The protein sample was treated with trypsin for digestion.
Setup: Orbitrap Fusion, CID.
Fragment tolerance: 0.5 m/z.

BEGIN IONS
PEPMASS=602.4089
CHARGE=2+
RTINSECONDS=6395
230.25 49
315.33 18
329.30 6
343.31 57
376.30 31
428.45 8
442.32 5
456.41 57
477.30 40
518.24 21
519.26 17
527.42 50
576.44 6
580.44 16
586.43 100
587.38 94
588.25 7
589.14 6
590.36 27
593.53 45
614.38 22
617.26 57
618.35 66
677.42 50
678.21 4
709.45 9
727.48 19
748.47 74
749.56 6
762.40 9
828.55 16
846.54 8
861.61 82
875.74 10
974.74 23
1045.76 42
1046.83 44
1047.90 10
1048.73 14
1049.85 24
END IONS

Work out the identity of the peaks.
376.30 (y1), 477.30 (y2), 590.36 (y3), 677.42 (y4), 748.47 (y5), 861.61 (y6), 343.31 (b1), 456.41 (b2), 527.42 (b3), 614.38 (b4), 727.48 (b5), 828.55 (b6), 709.45 (b5-H2O), 315.33 (a1), 428.45 (a2), 593.53 (parent-H2O++), 749.56 (y5 iso1)

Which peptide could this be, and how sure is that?
(tmt)-LLASLTK(tmt)
Reliability: almost certain, 99%

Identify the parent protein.
Calponin-homology (CH) domain-containing protein (PAPYR_2398, A0ABQ8UUW7), residues 115 to 121.

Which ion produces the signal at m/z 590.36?
Identity of m/z 590.36: y3 - the last 3 residues (LTK), charge 1+.